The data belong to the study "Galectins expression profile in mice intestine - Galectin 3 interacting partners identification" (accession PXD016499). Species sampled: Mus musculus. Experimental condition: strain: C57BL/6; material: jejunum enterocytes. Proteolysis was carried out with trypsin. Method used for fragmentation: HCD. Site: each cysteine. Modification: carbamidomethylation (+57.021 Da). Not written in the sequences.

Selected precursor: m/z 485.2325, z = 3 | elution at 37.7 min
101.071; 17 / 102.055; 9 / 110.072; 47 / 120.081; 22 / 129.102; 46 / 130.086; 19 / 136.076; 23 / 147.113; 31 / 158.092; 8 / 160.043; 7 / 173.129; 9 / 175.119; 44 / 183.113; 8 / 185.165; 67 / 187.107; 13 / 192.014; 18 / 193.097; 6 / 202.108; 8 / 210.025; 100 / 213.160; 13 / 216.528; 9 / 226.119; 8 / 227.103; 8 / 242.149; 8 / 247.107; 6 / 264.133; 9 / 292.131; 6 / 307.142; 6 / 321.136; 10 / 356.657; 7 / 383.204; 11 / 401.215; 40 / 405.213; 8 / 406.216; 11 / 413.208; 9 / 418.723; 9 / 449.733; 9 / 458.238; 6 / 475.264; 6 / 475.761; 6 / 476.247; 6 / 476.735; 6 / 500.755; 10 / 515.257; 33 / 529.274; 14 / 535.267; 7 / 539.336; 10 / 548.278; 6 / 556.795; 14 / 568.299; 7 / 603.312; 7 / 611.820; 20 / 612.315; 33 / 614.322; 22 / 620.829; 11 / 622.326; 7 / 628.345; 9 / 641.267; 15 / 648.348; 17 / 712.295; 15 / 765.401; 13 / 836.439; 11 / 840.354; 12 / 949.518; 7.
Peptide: [+42.0106]-AFHNEAQVNPER
Chance of being right: 70%
Alternatives: none
Fragment annotation:
175.12	y1 +R
401.22	y3 +PE
515.26	y4 +N
614.32	y5 +V
641.27	b5
321.14	b5^2+
712.30	b6 +A
356.66	b6^2+
840.35	b7 +Q
158.09	y1-NH3
383.20	y3-H2O
101.07	imm Q
102.06	imm E
110.07	imm H
120.08	imm F